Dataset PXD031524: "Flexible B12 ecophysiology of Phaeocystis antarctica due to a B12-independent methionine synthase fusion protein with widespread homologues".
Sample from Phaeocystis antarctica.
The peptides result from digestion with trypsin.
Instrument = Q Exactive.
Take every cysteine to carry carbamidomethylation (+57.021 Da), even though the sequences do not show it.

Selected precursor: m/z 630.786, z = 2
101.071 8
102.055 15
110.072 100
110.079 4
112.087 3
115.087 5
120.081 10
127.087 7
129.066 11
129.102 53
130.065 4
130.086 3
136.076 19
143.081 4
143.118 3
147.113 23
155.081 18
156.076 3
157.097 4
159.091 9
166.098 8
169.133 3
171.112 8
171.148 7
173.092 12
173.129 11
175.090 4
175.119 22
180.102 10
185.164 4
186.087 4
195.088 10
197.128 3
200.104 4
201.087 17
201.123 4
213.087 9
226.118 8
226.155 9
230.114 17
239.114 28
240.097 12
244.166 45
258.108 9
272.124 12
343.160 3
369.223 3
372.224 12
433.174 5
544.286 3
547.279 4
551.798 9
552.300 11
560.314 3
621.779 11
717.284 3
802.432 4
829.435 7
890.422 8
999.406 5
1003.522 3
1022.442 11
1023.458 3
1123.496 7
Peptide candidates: {"HTYEGEWNPK": 0.99}
Molecular formula: C57H77N15O18
Explained intensity: 49%
Cleavages seen: 5 of 9
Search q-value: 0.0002
From protein: Transmembrane 9 superfamily member (PANT1444_LOCUS2189, A0A7S0HB10)
Position in protein: 134-143
Precursor neutral mass: 1259.557 Da
Order not shown by the fragments: Y3-E6, W7-N8
What each peak is: 102.06 -> E immonium, 110.07 -> H immonium, 129.10 -> y1-H2O, 130.09 -> y1-NH3, 136.08 -> Y immonium, 147.11 -> y1, 159.09 -> W immonium, 226.16 -> y2-H2O, 239.11 -> b2, 244.17 -> y2, 544.29 -> y4, 621.78 -> precursor-H2O 2+, 717.28 -> b6, 999.41 -> b8-H2O, 1022.44 -> y8, 1123.50 -> y9